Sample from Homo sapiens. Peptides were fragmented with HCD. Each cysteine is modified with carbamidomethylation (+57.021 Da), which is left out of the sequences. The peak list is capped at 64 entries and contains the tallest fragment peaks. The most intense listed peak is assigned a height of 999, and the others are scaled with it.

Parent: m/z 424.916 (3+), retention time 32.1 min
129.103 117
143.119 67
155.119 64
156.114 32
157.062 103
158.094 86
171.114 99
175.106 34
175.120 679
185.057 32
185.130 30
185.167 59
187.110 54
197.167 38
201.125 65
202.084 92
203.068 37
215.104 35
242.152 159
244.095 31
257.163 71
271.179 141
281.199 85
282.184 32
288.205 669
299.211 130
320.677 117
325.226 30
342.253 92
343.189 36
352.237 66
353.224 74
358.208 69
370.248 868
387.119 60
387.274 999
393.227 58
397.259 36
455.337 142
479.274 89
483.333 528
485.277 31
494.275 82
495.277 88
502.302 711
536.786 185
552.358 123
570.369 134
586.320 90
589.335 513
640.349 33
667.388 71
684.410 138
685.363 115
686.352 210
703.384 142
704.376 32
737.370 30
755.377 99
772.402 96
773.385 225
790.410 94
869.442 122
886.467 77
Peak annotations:
* 175.120 = y1
* 288.205 = y2
* 387.274 = y3
* 502.302 = y4
* 589.335 = y5
* 703.384 = y6
* 790.410 = y7
* 299.211 = b3
* 370.248 = b4
* 483.333 = b5
* 570.369 = b6
* 684.410 = b7
* 886.467 = b9
* 158.094 = y1-NH3
* 271.179 = y2-NH3
* 485.277 = y4-NH3
* 685.363 = y6-H2O
* 686.352 = y6-NH3
* 343.189 = y6-H2O++
* 772.402 = y7-H2O
* 773.385 = y7-NH3
* 281.199 = b3-H2O
* 282.184 = b3-NH3
* 352.237 = b4-H2O
* 353.224 = b4-NH3
* 552.358 = b6-H2O
* 667.388 = b7-NH3
* 869.442 = b9-NH3
* 342.253 = a4
* 455.337 = a5
* 143.119 = internal-GL-CO
* 171.114 = internal-GL
* 185.057 = internal-SD-H2O
* 185.130 = internal-LA
* 187.110 = internal-DV-CO
* 201.125 = internal-LS
* 202.084 = internal-SN
* 203.068 = internal-SD
* 215.104 = internal-DV
* 242.152 = internal-GLA
Matches:
  KGLALSNSDVIR, very strong, 99%
From protein: Ubiquitin carboxyl-terminal hydrolase isozyme L5 (UCHL5, Q9Y5K5)
Protein's organism: Homo sapiens
Observed mass: 1271.726 Da
Order not shown by the fragments: K1-L3